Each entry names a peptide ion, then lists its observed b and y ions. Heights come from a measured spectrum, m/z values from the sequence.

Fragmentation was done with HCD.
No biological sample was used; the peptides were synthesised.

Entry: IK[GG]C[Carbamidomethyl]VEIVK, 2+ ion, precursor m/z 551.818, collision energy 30
147.113 39 y1+
246.181 25 y2+
356.229 12 b2+
359.265 12 y3+
372.689 5 b5++
488.308 10 y4+
495.276 44 y7++
516.260 6 b3+
587.376 12 y5+
615.328 6 b4+
744.371 24 b5+
747.407 100 y6+
857.455 24 b6+
956.523 9 b7+
989.545 36 y7+

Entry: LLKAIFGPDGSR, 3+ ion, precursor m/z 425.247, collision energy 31
175.119 16 y1+
227.175 10 b2+
262.151 4 y2+
266.130 88 y5++
294.640 17 y6++
319.172 98 y3+
355.270 5 b3+
368.175 2 y7++
426.307 24 b4+
434.199 100 y4+
524.283 19 y10++
531.252 68 y5+
539.392 16 b5+
580.825 3 y11++
588.274 76 y6+
686.460 4 b6+
735.342 30 y7+
743.481 10 b7+
848.426 11 y8+
919.463 18 y9+

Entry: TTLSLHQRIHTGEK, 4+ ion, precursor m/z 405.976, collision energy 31
147.113 16 y1+
203.103 12 b2+
276.155 1 y2+
286.145 2 y5++
333.177 9 y3+
369.200 14 y9+++
391.214 2 b7++
406.895 8 y10+++
420.738 2 y7++
434.225 16 y4+
435.906 25 y11+++
473.600 26 y12+++
484.767 21 y8++
507.283 5 y13+++
553.297 51 y9++
571.283 7 y5+
609.839 23 y10++
644.860 18 b11++
653.362 100 b6+
684.367 2 y6+
709.897 10 y12++
840.469 4 y7+
968.527 5 y8+
1105.586 2 y9+

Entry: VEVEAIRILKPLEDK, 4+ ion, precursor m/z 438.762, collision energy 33
147.113 19 y1+
229.118 60 b2+
262.140 43 y2+
301.163 38 y5++
365.211 3 y6++
391.182 18 y3+
432.606 3 y11+++
475.621 4 y12+++
504.266 17 y4+
508.643 8 y13+++
556.345 8 y9++
576.361 2 b10++
601.319 89 y5+
612.887 15 y10++
648.406 78 y11++
712.927 100 y12++
729.414 11 y6+
762.461 5 y13++
842.498 2 y7+
955.582 2 y8+

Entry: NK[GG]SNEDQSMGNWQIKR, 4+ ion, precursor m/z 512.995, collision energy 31
175.119 26 y1+
303.214 14 y2+
344.156 3 b5++
357.188 33 b2+
365.722 12 y5++
401.670 10 b6++
416.298 16 y3+
422.743 10 y6++
444.220 11 b3+
451.254 81 y7++
516.774 72 y8++
544.357 23 y4+
560.290 100 y9++
624.319 18 y10++
681.833 13 y11++
687.306 14 b5+
730.436 23 y5+
746.354 4 y12++
802.333 15 b6+
844.479 5 y6+
846.892 3 y14++
901.500 38 y7+
1032.541 5 y8+
1119.573 4 y9+

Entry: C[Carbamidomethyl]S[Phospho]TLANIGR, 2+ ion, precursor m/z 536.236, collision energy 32
175.119 9 y1+
232.140 21 y2+
322.198 3 y6++
328.036 7 b2+
345.224 12 y3+
429.084 3 b3+
459.267 44 y4+
530.305 100 y5+
643.389 45 y6+
744.436 21 y7+
911.435 2 y8+

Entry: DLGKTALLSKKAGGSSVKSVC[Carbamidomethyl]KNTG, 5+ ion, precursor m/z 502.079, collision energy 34
177.087 55 y2+
229.118 58 b2+
258.145 8 b5++
286.140 10 b3+
290.131 8 y5++
291.130 12 y3+
339.666 8 y6++
350.205 5 b7++
414.235 15 b4+
419.225 27 y4+
447.229 38 y8++
493.924 18 y15+++
515.282 18 b5+
536.623 20 y16+++
540.279 15 y10++
565.633 98 y17+++
579.255 62 y5+
586.320 100 b6+
610.355 15 b19+++
612.306 12 y12++
640.817 38 y13++
641.023 27 y19+++
664.702 25 y20+++
676.335 62 y14++
698.384 73 y21+++
699.404 70 b7+
740.383 52 y15++
765.356 43 y7+
804.430 15 y16++
847.946 20 y17++
893.451 15 y8+